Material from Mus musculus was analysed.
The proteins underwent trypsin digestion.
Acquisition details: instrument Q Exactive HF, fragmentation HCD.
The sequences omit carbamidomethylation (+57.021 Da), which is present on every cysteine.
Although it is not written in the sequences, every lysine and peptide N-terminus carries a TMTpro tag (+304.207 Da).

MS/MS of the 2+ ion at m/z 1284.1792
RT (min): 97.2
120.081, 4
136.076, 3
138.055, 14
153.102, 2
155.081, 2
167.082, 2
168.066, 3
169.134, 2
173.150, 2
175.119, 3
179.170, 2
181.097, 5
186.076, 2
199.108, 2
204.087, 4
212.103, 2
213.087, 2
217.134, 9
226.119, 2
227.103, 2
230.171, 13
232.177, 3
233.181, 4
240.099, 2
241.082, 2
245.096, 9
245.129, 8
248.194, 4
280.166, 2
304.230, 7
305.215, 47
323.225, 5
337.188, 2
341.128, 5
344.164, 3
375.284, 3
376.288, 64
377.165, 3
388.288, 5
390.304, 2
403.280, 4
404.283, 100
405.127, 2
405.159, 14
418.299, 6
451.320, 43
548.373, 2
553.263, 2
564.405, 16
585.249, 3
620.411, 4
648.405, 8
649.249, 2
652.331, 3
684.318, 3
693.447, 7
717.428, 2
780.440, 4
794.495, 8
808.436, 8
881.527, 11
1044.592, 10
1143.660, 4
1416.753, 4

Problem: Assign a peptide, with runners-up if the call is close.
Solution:
1) VPFCPM(+15.99)VGSEVYSTEIK - secure

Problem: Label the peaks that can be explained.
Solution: [(404.283, "b1"), (376.288, "a1"), (305.215, "intact tag"), (451.320, "y1"), (564.405, "y2"), (405.159, "int(PFC)"), (881.527, "y5"), (1044.592, "y6"), (217.134, "int(PF-CO)"), (245.096, "int(PM(+15.99))"), (808.436, "b4"), (245.129, "int(PF)"), (648.405, "b3"), (794.495, "y4"), (693.447, "y3"), (120.081, "Imm-F"), (620.411, "a3"), (1143.660, "y7"), (780.440, "a4"), (1416.753, "y10"), (344.164, "int(PM(+15.99)V)"), (136.076, "Imm-Y"), (649.249, "int(PFCPM(+15.99))"), (405.127, "int(CPM(+15.99))")]

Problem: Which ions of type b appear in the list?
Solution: b1, b3 and b4.